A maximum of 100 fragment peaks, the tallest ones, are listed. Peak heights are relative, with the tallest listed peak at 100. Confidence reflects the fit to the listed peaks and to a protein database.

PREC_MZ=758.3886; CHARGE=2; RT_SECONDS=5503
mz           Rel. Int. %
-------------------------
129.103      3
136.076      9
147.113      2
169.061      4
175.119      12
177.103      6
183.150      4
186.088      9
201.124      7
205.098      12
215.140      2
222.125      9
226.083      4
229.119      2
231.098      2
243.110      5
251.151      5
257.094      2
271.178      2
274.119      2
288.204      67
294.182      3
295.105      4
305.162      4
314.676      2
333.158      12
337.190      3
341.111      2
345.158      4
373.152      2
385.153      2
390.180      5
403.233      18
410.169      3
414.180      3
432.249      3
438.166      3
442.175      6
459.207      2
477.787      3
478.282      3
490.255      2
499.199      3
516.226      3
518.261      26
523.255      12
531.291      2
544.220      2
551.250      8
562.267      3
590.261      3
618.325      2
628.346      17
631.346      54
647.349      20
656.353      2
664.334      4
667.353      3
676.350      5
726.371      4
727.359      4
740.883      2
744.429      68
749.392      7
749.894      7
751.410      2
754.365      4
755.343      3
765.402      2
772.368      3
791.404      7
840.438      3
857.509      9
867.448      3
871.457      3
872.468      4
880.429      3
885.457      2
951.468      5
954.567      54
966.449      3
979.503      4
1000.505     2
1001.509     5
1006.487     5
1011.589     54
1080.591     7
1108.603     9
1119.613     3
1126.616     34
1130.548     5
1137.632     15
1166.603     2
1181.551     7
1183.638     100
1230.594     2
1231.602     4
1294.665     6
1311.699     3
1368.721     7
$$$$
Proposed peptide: FGQGS[+27.9949]GPILLDDLR (high, 90%)
Calculated monoisotopic mass: 1514.7729 Da | Error: -6.8 ppm | Intensity explained: 71% | Bonds covered: 13 of 13 | Observed mass: 1514.763 Da | Residues whose order the peaks leave open: none
Annotation: 175.119 y1, 177.103 a2, 186.088 internal GQ, 201.124 internal LD-CO, 205.098 b2, 229.119 internal LD, 243.110 internal GQG, 271.178 y2-NH3, 288.204 y2, 305.162 a3, 333.158 b3, 373.152 b4-NH3, 390.180 b4, 403.233 y3, 477.787 y8 2+, 518.261 y4, 544.220 b6-H2O, 631.346 y5, 647.349 y12-H2O 2+, 656.353 y12 2+, 676.350 y13-NH3 2+, 744.429 y6, 749.392 prec-H2O 2+, 749.894 prec-H2O 2+ iso1, 755.343 b8-NH3, 772.368 b8, 857.509 y7, 867.448 b9-H2O, 885.457 b9, 954.567 y8, 1011.589 y9, 1108.603 y10-H2O, 1126.616 y10, 1166.603 y11-NH3, 1183.638 y11, 1294.665 y12-NH3, 1311.699 y12, 1368.721 y13

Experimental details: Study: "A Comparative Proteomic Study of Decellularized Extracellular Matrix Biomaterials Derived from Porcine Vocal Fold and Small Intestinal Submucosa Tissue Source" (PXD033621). Sample species: Sus scrofa. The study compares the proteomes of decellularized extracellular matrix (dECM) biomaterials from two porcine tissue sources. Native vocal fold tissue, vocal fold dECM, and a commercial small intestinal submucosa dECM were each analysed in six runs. The protease here was trypsin. Note that the instrument was Orbitrap Fusion.